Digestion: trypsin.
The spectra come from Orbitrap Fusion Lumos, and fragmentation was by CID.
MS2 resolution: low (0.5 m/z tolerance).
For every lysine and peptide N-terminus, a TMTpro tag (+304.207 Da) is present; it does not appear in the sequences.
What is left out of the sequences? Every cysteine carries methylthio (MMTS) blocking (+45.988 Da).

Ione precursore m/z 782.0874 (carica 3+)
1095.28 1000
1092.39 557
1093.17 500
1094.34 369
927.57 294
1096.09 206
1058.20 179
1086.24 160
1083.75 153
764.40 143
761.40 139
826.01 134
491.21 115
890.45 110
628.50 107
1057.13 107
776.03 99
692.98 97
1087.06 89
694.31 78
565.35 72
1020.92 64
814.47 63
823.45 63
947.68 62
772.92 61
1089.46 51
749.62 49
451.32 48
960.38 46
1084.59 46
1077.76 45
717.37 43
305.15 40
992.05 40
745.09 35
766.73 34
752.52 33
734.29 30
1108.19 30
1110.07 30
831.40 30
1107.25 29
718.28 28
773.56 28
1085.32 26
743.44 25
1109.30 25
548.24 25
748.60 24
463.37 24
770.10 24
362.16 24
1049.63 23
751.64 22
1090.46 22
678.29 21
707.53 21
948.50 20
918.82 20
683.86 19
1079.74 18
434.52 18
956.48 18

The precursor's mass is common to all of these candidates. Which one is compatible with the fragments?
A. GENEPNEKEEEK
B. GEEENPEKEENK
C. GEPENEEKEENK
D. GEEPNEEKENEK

Candidate C: GEPENEEKEENK. Matched b and y ions by option: 8 for A, 17 for B, 19 for C and 17 for D.

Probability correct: 99%
Ions assigned: b1 at 362.16, y1 at 451.32, b2 at 491.21, y2 at 565.35, y5(2+) at 628.50, y6(2+) at 692.98, y3 at 694.31, b4 at 717.37, b8(2+) at 761.40, p-H2O(3+) at 776.03, y4 at 823.45, b9(2+) at 826.01, b5 at 831.40, b10(2+) at 890.45, y10(2+) at 927.57, b11(2+) at 947.68, b6 at 960.38, y11(2+) at 992.05, b7 at 1089.46, b7 iso1 at 1090.46